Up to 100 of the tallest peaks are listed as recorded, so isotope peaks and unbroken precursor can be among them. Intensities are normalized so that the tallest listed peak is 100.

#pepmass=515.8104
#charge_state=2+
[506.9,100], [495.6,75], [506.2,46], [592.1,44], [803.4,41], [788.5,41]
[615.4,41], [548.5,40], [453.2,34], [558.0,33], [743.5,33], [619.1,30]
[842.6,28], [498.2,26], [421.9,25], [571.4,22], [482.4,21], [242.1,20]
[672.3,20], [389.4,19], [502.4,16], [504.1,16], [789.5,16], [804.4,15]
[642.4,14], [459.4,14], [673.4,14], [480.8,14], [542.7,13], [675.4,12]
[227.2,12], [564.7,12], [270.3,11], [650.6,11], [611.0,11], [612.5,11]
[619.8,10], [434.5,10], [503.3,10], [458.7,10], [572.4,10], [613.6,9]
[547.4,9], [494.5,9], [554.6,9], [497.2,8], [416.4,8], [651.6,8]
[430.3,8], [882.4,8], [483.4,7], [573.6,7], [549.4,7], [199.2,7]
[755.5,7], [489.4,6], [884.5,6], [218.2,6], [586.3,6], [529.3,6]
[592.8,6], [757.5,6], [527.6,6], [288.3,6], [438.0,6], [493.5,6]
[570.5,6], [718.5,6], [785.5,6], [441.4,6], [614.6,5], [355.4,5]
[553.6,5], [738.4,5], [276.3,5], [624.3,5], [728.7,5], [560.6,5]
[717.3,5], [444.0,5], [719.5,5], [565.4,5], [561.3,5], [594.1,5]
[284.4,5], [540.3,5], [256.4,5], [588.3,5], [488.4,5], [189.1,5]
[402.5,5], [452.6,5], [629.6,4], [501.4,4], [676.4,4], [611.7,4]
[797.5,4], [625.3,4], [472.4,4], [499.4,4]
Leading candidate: STVQLLLEK
Conf.: about even, 50%
Also possible: STVQILLEK [about even, 50%]
Mass alone cannot separate the I and L versions.
Fragment matches (first sequence):
- 189.1: b2+
- 270.3: b3-H2O+
- 276.3: y2+
- 288.3: b3+
- 389.4: y3+
- 416.4: b4+
- 421.9: y7++
- 501.4: a5+
- 502.4: y4+
- 506.9: parent-H2O++
- 529.3: b5+
- 615.4: y5+
- 642.4: b6+
- 743.5: y6+
- 755.5: b7+
- 842.6: y7+
- 884.5: b8+

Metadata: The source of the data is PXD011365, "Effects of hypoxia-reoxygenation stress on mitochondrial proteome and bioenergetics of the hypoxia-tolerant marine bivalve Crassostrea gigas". Sample from Magallana gigas. Conditions of this sample: material: gill mitochondria; extract: phosphoprotein-enriched mitochondrial proteins. Enzyme: trypsin. MS2 resolution: low (0.5 m/z tolerance).